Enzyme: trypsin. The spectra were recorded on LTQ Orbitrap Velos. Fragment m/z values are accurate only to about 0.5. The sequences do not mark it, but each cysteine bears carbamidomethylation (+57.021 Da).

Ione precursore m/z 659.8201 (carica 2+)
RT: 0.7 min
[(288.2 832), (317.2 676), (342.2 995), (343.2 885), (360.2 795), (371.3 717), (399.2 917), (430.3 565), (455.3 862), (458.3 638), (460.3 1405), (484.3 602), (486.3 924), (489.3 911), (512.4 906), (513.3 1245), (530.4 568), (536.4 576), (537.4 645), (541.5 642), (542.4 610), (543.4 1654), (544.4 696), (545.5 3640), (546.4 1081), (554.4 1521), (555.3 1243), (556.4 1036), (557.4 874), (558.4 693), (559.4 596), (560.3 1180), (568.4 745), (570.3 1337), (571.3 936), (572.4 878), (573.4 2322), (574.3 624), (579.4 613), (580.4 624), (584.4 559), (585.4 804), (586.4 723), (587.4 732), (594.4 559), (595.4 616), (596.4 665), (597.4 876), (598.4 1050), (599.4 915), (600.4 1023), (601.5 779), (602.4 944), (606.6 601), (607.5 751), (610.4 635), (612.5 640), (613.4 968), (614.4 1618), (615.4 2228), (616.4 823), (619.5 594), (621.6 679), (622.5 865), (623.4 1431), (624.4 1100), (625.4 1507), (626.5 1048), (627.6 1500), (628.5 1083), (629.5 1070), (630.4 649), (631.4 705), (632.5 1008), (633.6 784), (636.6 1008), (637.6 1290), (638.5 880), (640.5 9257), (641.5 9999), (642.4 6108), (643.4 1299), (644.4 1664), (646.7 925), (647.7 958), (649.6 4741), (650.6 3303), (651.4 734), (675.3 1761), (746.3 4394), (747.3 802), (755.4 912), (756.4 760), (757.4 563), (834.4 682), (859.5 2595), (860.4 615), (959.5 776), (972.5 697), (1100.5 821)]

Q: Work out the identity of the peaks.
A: 342.2 y(3)-H2O | 360.2 y(3) | 430.3 y(8) 2+ | 460.3 b(4) | 489.3 y(4) | 560.3 y(5) | 573.4 b(5) | 574.3 b(5) isotope | 644.4 b(6) | 675.3 y(6) | 746.3 y(7) | 747.3 y(7) isotope | 859.5 y(8) | 860.4 y(8) isotope | 959.5 b(9) | 972.5 y(9) | 1100.5 y(10)

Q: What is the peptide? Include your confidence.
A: AM[Oxidation]QLIADAEGQR (high, 99%)

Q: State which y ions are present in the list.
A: y3, y4, y5, y6, y7, y8, y9 and y10.

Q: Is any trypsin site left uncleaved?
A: No.

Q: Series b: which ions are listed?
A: b4, b5, b6 and b9.

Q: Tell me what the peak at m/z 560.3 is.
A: At m/z 560.3: y(5), corresponding to the last 5 residues (AEGQR), charge 1+.